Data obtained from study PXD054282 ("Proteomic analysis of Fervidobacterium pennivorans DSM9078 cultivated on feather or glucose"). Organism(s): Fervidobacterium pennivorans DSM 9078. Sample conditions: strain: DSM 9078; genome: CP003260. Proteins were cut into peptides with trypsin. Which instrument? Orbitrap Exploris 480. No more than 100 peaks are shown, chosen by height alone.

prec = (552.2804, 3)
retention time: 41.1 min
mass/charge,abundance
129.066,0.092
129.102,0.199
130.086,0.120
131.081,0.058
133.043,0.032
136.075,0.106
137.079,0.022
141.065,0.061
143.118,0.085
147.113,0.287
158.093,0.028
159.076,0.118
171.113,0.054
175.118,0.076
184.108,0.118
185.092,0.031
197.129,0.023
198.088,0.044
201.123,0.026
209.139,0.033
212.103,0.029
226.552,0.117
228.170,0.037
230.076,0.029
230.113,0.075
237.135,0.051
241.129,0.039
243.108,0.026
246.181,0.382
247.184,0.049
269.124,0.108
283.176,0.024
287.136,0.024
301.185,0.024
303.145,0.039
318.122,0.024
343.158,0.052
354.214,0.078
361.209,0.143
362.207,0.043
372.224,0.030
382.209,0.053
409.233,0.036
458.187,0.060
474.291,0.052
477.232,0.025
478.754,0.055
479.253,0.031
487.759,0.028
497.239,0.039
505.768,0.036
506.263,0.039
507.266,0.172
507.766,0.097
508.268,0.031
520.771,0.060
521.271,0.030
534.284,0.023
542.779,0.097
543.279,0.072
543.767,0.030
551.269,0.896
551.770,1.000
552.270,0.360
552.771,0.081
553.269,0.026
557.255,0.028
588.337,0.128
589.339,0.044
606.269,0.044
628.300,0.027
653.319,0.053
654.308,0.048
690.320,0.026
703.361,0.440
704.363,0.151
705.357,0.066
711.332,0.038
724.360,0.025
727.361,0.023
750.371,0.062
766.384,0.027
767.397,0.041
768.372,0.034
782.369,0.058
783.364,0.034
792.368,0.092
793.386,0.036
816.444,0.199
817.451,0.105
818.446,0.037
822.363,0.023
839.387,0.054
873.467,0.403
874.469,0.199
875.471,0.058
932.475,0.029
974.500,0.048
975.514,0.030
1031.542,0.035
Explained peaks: 147.113 [y1 +K]; 362.207 [y3 +SQ]; 477.232 [y4 +D]; 606.269 [y5 +E]; 792.368 [y7 +SV]; 237.135 [b2 +HV]; 750.371 [b7]; 129.102 [y1-H2O]; 130.086 [y1-NH3]; 230.113 [y4-H2O++]; 932.475 [b9-H2O]; 1031.542 [b10-H2O]; 209.139 [a2]
Sequences that fit:
1. HVPTVSELSVEDSQK, 90%
PTMs: none
Elemental formula: C70H115N19O27
Calculated monoisotopic mass: 1653.8210 Da
Precursor mass error: -1.0 ppm
Intensity explained: 12%
Backbone bonds with an ion: 7 of 14
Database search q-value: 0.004
Protein's organism: Fervidobacterium pennivorans
Precursor neutral mass: 1653.819 Da
Likely also present: AGTGLDNIDVK, charge 2, m/z 551.79; its peaks: 129.066 [b2]; 246.181 [y2]; 287.136 [b4]; 361.209 [y3]; 474.291 [y4]; 588.337 [y5]; 703.361 [y6]; 816.444 [y7]; 873.467 [y8]